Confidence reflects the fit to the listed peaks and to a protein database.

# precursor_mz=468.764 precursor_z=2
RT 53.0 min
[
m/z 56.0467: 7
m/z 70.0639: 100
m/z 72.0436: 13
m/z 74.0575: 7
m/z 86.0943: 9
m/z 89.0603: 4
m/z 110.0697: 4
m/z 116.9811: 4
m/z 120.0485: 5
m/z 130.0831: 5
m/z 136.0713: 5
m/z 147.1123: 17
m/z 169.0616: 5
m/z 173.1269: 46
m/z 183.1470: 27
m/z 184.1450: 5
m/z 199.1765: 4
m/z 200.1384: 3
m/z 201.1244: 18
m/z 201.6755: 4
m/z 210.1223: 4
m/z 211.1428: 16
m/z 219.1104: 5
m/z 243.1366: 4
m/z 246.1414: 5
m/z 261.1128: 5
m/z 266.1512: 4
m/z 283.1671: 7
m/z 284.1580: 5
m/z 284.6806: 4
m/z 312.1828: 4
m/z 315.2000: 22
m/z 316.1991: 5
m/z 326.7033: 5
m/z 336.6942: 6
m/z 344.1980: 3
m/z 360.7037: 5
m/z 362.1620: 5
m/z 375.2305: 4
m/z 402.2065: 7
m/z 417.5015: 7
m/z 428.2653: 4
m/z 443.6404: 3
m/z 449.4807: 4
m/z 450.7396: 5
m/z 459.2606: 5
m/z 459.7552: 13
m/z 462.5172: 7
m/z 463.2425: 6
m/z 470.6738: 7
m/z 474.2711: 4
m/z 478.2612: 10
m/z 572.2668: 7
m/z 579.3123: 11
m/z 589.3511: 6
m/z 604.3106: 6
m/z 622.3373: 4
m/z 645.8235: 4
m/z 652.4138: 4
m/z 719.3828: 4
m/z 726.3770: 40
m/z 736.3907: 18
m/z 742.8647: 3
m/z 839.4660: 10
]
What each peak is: 147.1123 [y(1) +K]; 315.2000 [y(3) +PA]; 478.2612 [y(4) +Y]; 579.3123 [y(5) +T]; 726.3770 [y(6) +F]; 839.4660 [y(7) +L]; 211.1428 [b(2) +PL]; 459.2606 [b(4) +FT]; 719.3828 [b(6) +YP]; 200.1384 [y(2)-H2O]; 201.1244 [y(2)-NH3]; 604.3106 [b(5)-H2O]; 183.1470 [a(2)]; 459.7552 [precursor-H2O++]; 70.0639 [imm(P)]; 86.0943 [imm(L/I)]
Top candidate: PLFTYPAK, fairly confident, 90% / SLM(ox)TLLDK, doubtful, 5%
The fragments do not clearly separate these candidates.
Modifications: none
Formula: C47H69N9O11
Explained intensity: 51%
Bonds covered: 7 of 7
Observed mass: 935.513 Da
Order not fixed by the main ion series: none

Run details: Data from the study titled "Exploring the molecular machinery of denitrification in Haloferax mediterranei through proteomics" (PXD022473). Taxon: Haloferax mediterranei ATCC 33500. Conditions of this sample: strain: R-4 (ATCC 33500); material: membrane fraction (detergent micelles); genotype: wild type; treatment: anaerobic with 50 mM nitrate (denitrifying); time: 6 days anaerobic incubation; medium: 20% salt water with 0.5% yeast extract; extract: Triton X-100 solubilised membrane proteins; method: reversed-phase peptide LC, positive ESI QTOF, Auto MS/MS. Digestion protease: trypsin. The spectra were recorded with CID fragmentation.